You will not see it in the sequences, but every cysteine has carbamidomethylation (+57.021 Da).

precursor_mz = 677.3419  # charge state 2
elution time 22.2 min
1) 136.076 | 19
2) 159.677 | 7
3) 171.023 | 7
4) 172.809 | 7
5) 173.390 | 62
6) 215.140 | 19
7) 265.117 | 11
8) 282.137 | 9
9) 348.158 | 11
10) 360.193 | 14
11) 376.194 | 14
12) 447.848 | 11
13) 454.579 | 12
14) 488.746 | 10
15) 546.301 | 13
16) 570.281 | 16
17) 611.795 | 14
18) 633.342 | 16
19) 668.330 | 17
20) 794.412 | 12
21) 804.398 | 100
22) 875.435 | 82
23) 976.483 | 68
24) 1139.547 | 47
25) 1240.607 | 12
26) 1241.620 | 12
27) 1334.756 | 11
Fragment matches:
immonium Y: 136.076
b2+: 215.140
int(TY): 265.117
b3-H2O+: 360.193
y4+: 376.194
y11++: 488.746
y6+: 546.301
y12++: 570.281
y13-H2O++: 611.795
y9+: 804.398
y10+: 875.435
y11+: 976.483
y12+: 1139.547
y13+: 1240.607
y13+ M+1: 1241.620
Sequence: ITYTAGNSGLGSGR [very strong, 99%]
Molecular formula: C56H92N18O21
Mass error: +0.6 ppm
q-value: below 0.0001
From protein: Branched-chain-amino-acid aminotransferase (ilvE1, A0A0D8FYM5)
Order taken from the database: G6-S8, G9-L10, G11-R14

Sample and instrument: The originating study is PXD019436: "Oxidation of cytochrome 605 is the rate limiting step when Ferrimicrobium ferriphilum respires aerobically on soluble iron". The biological source of the sample is Ferrimicrobium acidiphilum DSM 19497. Experimental condition: run type: fraction series; strain: DSM 19497; material: cells; fraction: basic reverse phase fraction 01. Peptides were produced with trypsin as the protease. Acquisition details: instrument Orbitrap Fusion, fragmentation HCD.